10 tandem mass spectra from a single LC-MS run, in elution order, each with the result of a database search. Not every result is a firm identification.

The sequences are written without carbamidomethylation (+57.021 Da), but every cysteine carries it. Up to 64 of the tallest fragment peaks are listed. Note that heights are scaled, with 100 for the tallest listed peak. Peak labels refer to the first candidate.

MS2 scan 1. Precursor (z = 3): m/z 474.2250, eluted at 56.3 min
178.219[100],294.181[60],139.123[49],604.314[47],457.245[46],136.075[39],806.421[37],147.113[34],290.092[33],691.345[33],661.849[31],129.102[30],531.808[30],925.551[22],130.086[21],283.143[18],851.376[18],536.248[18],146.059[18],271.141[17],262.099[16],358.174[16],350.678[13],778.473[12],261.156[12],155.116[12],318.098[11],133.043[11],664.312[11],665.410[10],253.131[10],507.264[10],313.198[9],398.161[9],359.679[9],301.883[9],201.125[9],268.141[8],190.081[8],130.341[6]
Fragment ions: no assignments
Putative IDs: no reliable match

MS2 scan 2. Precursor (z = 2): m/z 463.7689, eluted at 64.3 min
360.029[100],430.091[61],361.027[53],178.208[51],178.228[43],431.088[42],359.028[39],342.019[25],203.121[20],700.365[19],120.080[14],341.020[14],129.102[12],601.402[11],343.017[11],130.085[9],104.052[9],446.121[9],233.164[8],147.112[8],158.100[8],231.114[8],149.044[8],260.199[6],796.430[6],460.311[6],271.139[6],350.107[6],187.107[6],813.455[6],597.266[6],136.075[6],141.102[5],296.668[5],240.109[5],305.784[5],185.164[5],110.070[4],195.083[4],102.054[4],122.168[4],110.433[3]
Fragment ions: no assignments
Putative IDs: no peptide assigned

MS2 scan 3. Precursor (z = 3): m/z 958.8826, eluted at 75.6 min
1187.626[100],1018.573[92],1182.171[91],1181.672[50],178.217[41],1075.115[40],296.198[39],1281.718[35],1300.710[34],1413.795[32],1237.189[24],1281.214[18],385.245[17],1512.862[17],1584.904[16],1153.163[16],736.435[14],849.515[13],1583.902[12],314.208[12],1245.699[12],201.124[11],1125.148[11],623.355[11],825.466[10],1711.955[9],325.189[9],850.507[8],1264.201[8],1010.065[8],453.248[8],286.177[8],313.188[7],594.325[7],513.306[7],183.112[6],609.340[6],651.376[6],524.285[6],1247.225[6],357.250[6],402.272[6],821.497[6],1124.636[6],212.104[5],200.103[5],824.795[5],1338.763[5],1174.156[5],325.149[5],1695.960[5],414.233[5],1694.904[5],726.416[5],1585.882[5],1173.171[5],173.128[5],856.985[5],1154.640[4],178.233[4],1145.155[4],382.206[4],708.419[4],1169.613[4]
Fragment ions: no assignments
Putative IDs: none found

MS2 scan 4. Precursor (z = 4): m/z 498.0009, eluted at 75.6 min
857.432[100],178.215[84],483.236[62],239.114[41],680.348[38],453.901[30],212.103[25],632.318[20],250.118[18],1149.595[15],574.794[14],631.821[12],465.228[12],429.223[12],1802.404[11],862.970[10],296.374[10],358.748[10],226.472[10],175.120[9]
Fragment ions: no assignments
Putative IDs: no peptide assigned

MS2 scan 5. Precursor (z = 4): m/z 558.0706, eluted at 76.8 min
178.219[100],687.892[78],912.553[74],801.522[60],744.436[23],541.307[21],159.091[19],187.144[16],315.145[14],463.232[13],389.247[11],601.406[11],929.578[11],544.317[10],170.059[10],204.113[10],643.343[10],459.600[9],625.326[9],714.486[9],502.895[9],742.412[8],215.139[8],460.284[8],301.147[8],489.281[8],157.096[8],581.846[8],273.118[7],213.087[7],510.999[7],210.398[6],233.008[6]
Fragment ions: no assignments
Putative IDs: unidentified

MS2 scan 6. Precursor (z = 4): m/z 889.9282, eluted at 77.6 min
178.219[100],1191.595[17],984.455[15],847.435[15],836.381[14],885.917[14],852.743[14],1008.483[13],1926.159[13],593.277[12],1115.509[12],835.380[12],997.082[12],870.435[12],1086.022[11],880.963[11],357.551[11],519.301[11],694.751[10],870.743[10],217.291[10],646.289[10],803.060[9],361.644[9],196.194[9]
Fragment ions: no assignments
Putative IDs: no reliable match

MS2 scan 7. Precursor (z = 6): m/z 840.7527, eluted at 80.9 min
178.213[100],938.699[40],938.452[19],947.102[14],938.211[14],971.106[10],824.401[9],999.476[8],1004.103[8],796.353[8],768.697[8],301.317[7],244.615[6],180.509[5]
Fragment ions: no assignments
Putative IDs: unidentified

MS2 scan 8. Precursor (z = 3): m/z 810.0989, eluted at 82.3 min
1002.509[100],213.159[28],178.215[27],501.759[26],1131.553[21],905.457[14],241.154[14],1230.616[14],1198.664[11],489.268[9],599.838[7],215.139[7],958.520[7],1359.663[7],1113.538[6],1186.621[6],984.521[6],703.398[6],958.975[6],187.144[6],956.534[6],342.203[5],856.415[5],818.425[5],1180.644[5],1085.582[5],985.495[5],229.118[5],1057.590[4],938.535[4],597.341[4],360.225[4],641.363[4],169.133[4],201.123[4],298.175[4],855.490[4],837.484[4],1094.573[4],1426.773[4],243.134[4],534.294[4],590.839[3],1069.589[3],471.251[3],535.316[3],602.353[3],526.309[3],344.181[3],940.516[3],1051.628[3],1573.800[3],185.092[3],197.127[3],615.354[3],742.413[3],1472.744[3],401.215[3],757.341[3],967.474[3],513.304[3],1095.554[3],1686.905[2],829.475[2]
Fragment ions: no assignments
Putative IDs: no reliable match

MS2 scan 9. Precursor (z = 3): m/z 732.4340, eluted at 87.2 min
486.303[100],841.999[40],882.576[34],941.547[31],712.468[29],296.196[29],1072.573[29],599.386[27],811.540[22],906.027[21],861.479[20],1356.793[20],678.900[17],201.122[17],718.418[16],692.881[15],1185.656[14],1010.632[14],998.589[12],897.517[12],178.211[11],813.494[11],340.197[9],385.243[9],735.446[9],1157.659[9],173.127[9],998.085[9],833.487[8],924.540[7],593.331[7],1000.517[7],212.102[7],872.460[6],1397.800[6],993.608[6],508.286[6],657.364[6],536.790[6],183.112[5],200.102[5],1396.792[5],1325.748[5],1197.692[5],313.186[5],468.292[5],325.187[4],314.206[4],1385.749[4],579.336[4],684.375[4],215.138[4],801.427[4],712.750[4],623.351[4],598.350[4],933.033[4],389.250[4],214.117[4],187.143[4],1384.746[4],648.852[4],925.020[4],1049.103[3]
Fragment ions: no assignments
Putative IDs: unassigned

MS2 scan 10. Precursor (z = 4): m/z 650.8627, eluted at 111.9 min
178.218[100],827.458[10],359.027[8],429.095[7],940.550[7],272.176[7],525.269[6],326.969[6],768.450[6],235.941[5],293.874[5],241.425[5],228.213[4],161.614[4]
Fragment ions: 827.458 y8; 940.550 y9; 272.176 y2
Putative IDs:
#1 FLFPEGIKAMVEAVQLIADGKAPR | 60%

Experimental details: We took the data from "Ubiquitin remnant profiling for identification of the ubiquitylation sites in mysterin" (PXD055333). The biological material was derived from Homo sapiens. The sample: strain: HEK293T; material: cells; extract: K-ε-GG ubiquitin remnant peptide enrichment. Digestion protease: trypsin. Instrument and fragmentation method: Orbitrap Fusion Lumos, HCD.